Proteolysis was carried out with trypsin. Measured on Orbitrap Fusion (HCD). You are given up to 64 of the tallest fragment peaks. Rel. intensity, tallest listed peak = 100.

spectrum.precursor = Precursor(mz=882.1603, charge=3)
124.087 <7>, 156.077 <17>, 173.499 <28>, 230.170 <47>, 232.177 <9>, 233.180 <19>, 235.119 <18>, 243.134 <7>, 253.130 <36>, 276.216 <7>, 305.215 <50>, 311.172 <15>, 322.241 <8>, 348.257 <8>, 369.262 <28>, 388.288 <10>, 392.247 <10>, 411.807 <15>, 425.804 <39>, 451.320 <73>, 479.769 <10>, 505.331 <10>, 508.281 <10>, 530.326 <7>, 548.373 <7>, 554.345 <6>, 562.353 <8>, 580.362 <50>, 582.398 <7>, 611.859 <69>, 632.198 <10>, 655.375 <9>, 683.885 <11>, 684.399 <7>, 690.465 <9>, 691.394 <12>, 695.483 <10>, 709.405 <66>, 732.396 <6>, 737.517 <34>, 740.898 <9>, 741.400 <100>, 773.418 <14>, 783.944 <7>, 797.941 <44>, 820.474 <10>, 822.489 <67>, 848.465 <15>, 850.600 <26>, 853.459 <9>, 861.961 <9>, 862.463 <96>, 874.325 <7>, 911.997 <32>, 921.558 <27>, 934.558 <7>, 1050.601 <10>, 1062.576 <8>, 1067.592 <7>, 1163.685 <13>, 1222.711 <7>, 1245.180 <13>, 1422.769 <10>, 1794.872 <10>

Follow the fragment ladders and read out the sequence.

The neutral mass of the precursor (m/z 882.1603, 3+) is 2643.459 Da.

The y ions, taken from the C-terminus, build up from water plus a proton (19.018):
y1 451.320: +432.302 = K(+304.21)
y2 580.362: +129.042 = E
y3 709.405: +129.043 = E
y4 822.489: +113.084 = L/I
y5 921.558: +99.069 = V
y6 1050.601: +129.043 = E
y7 1163.685: +113.084 = L/I
y 1422.769: +259.084 = a gap that could be C(+57.02) + V, or M + Q
y 1794.872: +372.103 = an unread stretch
Interval from the last y ion to the full peptide (MH+): 849.59 = a gap that could be K(+304.21) + L/I, after taking off the terminal +304.21

b-ion series, N-terminus onward, starting at 1.007 (a proton):
b1 737.517: +736.510 = K(+304.21) with the terminal +304.21
b2 850.600: +113.083 = L/I
b 1222.711: +372.111 = an unread stretch

The steps fix (tmtpro)-K(tmtpro)L[372.111 Da][259.084 Da]LEVLEEK(tmtpro), where a mass stands for residues that they leave open. Each L may be isoleucine.

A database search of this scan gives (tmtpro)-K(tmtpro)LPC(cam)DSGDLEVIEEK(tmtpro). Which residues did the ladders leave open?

372.111 Da is PC(cam)D, whose residues add up to 372.110.
259.084 Da is SGD, whose residues add up to 259.080.
Total: 2643.461 Da calculated, 2643.459 Da from the precursor.

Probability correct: 0.99
Peak labels: 451.32 is y1 | 580.36 is y2 | 709.41 is y3 | 822.49 is y4 | 921.56 is y5 | 1050.60 is y6 | 1163.69 is y7 | 1422.77 is y10 | 1794.87 is y13 | 737.52 is b1 | 369.26 is b1++ | 850.60 is b2 | 425.80 is b2++ | 554.35 is b4++ | 1222.71 is b5 | 611.86 is b5++ | 655.38 is b6++ | 683.89 is b7++ | 741.40 is b8++ | 797.94 is b9++ | 862.46 is b10++ | 912.00 is b11++ | 562.35 is y2-H2O | 691.39 is y3-H2O | 732.40 is b8-H2O++ | 853.46 is b10-H2O++ | 243.13 is int(LE) | 632.20 is int(PC(cam)DSGD) | 305.22 is cleaved tag